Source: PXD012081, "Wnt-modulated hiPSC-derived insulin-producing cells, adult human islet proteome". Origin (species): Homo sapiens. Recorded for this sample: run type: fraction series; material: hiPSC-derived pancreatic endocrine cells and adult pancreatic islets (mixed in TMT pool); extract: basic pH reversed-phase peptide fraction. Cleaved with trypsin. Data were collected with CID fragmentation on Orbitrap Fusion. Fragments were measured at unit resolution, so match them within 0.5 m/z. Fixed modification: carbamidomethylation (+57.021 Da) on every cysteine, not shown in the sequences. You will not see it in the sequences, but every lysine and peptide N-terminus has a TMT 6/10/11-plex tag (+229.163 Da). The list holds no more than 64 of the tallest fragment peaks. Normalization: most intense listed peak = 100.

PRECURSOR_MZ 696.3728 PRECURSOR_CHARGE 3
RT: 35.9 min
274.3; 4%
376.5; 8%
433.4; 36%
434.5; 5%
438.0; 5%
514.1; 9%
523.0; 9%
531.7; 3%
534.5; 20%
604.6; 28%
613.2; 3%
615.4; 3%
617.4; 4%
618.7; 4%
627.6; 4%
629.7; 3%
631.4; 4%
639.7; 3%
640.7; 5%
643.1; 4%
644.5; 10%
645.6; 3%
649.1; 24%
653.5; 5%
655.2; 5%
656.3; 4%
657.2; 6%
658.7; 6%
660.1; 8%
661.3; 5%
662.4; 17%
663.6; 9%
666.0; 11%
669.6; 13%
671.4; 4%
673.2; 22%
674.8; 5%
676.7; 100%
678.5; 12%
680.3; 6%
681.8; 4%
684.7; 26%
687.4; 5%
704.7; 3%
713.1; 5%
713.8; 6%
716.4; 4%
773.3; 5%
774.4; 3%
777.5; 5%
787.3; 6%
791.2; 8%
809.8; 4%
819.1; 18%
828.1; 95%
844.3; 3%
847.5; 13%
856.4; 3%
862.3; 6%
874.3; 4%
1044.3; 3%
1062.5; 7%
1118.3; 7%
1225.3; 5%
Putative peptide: SLTGQASSTYAEQTGK
Chance of being right: 99%
Other possibilities: none in contention
Mass error: +0.8 ppm; Bonds covered: 7 of 15; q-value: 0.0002; From protein: Acyl-CoA dehydrogenase family member 10 (ACAD10, Q6JQN1); Position in protein: 569-584; Organism: Homo sapiens; Observed mass: 2086.097 Da
Peak identities: y1 = 376.5, y2 = 433.4, y3 = 534.5, y4 = 662.4, y5 = 791.2, b5 = 716.4, b9 = 1062.5, b11++ = 649.1, b13++ = 777.5, b14++ = 828.1, y4-H2O = 644.5, b9-H2O++ = 523.0, b10-H2O++ = 604.6, b14-H2O++ = 819.1, b15-H2O++ = 847.5, y2 iso1 = 434.5, y4-H2O iso1 = 645.6